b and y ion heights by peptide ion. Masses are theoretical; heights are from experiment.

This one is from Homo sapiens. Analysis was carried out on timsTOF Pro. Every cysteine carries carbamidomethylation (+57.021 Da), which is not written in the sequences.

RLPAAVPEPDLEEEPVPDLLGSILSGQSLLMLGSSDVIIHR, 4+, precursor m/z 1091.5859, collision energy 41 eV
425.2619	66	y3
509.3195	59	b5
608.3879	59	b6
773.8910	55	b14++
822.4174	98	b15++
834.4832	16	b8
871.9516	100	b16++
963.5275	59	y18++
1020.0695	47	y19++
1046.5629	35	b10
1092.0963	81	y21++
1119.5863	65	b21++
1288.6896	33	b12
1311.2202	57	y25++
1417.7322	54	b13

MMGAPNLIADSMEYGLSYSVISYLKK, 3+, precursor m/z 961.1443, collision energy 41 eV
320.1097	65	b3
391.1468	93	b4
650.8792	67	y11++
679.3900	46	y12++
751.4713	100	y6
825.4429	79	y14++
850.5397	61	y7
899.4478	26	b9
934.4791	65	y16++
1027.5112	89	y18++
1084.0532	83	y19++
1100.6350	50	y9
1140.5952	74	y20++
1246.1431	86	y22++
1281.6616	29	y23++
1300.7511	62	y11
1310.1724	74	y24++
1375.6926	79	y25++

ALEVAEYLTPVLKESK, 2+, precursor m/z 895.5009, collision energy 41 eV
314.1711	86	b3
363.1874	100	y3
413.2395	68	b4
484.2766	48	b5
491.2824	76	y4
604.3665	57	y5
613.3192	64	b6
703.4349	54	y6
776.3825	56	b7
800.4876	56	y7
889.4666	70	b8
901.5353	49	y8
990.5142	24	b9
1014.6194	34	y9
1177.6827	40	y10
1306.7253	29	y11
1377.7625	47	y12

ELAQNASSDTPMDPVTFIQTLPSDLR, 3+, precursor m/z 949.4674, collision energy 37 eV
490.2620	25	y4
521.7982	39	y9++
556.2725	30	b5
587.3148	100	y5
595.3324	44	y10++
627.3097	25	b6
700.3988	46	y6
714.3417	56	b7
743.9169	97	y13++
801.3737	24	b8
801.4303	35	y14++
801.4465	33	y7
915.4769	28	y16++
916.4007	22	b9
929.5051	75	y8
966.0008	62	y17++
1017.4484	51	b10
1042.5891	27	y9
1114.5011	60	b11
1189.6576	39	y10
1245.5416	49	b12
1290.7052	6	y11
1360.5685	28	b13

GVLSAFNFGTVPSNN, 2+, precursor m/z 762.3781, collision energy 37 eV
247.1037	26	y2
334.1357	62	y3
428.2504	99	b5
431.1885	88	y4
530.2569	59	y5
631.3046	63	y6
688.3260	100	y7
836.4301	26	b8
893.4516	65	b9
994.4993	42	b10
1093.5676	40	b11

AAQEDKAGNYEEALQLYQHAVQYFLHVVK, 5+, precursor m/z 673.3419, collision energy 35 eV
345.2496	40	y3
453.2658	13	y7++
482.3085	45	y4
524.7383	89	b10++
595.3926	61	y5
643.3046	32	b6
670.8773	81	y11++
714.3417	100	b7
734.9066	62	y12++
771.3632	13	b8
816.4383	89	y13++
872.9803	18	y14++
885.4061	34	b9
905.5244	44	y7
937.0096	40	y15++
993.5516	75	y16++
1033.5829	45	y8
1093.5914	26	y18++
1132.6514	24	y9
1158.1128	44	y19++
1384.6511	51	b24++

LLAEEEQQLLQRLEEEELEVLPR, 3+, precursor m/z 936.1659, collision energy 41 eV
484.3242	48	y4
685.3403	57	b6
726.3963	76	b12++
726.4509	80	y6
756.4069	100	y12++
813.3989	75	b7
820.4361	40	y13++
855.4935	51	y7
941.4575	58	b8
976.5022	37	b16++
984.5360	58	y8
997.5495	55	y16++
1041.0234	65	b17++
1113.5786	61	y9
1126.1001	40	y18++
1290.6613	68	y21++

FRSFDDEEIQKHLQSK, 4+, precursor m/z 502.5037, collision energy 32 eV
327.1557	11	b5++
362.2034	67	y3
391.2088	74	b3
612.3464	100	y5
653.3042	71	b5
740.4413	64	y6
768.3311	73	b6
868.4999	68	y7
897.3737	46	b7

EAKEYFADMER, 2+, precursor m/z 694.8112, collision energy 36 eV
329.1819	51	b3
435.2020	60	y3
458.2245	63	b4
550.2289	90	y4
621.2661	100	y5
621.2878	88	b5
768.3345	98	y6
768.3563	85	b6
931.3978	65	y7
1060.4404	80	y8